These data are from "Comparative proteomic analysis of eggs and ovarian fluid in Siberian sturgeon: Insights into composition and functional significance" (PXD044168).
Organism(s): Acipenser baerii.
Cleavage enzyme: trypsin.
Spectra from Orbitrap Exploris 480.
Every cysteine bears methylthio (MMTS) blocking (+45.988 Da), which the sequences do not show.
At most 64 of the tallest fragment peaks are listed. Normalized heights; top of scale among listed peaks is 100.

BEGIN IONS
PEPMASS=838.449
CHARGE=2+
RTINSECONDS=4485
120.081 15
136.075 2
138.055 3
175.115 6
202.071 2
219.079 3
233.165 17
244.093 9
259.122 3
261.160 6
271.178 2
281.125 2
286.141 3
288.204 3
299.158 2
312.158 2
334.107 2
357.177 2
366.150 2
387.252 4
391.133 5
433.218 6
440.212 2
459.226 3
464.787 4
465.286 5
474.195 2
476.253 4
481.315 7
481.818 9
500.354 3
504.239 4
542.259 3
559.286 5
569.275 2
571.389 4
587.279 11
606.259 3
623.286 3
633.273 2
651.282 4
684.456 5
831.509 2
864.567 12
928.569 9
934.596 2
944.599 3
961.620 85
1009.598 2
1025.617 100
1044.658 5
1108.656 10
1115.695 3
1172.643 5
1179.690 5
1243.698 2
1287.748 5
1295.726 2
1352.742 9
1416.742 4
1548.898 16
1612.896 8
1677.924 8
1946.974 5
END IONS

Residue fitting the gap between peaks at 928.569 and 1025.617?
They sit 97.048 apart, and that matches proline (P) (residue mass 97.053).

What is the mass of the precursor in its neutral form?
First m/z − 1.00728, then × 2: 1674.883 Da.

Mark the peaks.
120.081 is immonium F, 233.165 is a2, 244.093 is internal GDA, 261.160 is b2, 271.178 is y2-NH3, 286.141 is internal LGD, 288.204 is y2, 334.107 is internal DAM[Oxidation], 357.177 is internal LGDA, 464.787 is y8 2+, 476.253 is a5, 500.354 is y4, 504.239 is b5, 571.389 is y5, 587.279 is b6-CH4SO, 623.286 is a6, 633.273 is b6-H2O, 651.282 is b6, 831.509 is y7, 864.567 is y8-CH4SO, 928.569 is y8, 961.620 is y9-CH4SO, 1025.617 is y9, 1108.656 is y10-CH4SO, 1172.643 is y10, 1179.690 is y11-CH4SO, 1243.698 is y11

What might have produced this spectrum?
FLGDAM[Oxidation]PPM[Oxidation]LALVLR, secure

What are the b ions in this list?
b2, b5 and b6.